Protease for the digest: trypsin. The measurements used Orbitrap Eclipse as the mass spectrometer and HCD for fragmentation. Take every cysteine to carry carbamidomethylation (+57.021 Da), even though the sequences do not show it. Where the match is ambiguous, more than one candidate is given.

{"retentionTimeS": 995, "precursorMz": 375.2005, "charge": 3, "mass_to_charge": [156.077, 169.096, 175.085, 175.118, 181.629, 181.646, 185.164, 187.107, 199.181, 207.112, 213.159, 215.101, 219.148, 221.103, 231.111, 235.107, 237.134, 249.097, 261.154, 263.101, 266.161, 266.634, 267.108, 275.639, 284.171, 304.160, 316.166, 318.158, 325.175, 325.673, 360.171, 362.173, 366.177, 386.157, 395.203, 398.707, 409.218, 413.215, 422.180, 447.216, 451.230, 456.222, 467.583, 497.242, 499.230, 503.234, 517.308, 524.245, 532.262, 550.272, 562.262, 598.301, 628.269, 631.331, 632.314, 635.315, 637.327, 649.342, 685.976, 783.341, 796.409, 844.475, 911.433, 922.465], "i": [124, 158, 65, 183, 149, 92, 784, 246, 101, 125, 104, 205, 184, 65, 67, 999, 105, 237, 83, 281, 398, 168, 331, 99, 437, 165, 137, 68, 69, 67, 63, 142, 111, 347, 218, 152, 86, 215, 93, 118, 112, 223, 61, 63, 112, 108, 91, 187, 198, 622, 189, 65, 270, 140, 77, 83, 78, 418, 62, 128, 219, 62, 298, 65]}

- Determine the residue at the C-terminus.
  The residue is lysine (K).

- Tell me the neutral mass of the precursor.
  1122.580 Da = 3 × (m/z − 1.00728).

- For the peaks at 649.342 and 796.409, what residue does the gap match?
  For a gap of 147.067, the match is phenylalanine (F), with residue mass 147.068.

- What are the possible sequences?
  LVDFVHEHK
Est. probability: 0.99

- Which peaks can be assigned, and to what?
  m/z 235.11: DF-28 internal
m/z 185.16: a2
m/z 550.27: y4
m/z 284.17: y2
m/z 649.34: y5
m/z 266.16: y2-18
m/z 267.11: HE internal
m/z 911.43: y7
m/z 263.10: DF internal
m/z 187.11: VD-28 internal
m/z 249.10: HE-18 internal
m/z 456.22: y7(2+)
m/z 796.41: y6
m/z 395.20: y3-18
m/z 413.22: y3
m/z 215.10: VD internal
m/z 532.26: y4-18
m/z 266.63: y4-18(2+)
m/z 398.71: y6(2+)
m/z 362.17: VDF internal
m/z 631.33: y5-18
m/z 316.17: y5-18(2+)
m/z 207.11: y3(2+)
m/z 447.22: y7-18(2+)
m/z 499.23: DFVH internal
m/z 366.18: VHE internal
m/z 503.23: VHEH internal
m/z 237.13: VH internal
m/z 213.16: b2
m/z 275.64: y4(2+)
m/z 632.31: y5-17
m/z 325.18: y5(2+)
m/z 497.24: y8-17(2+)

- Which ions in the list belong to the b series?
  b2.

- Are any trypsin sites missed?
  None present.

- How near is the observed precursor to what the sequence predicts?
  Expected m/z 375.2013; deviation -2.2 ppm.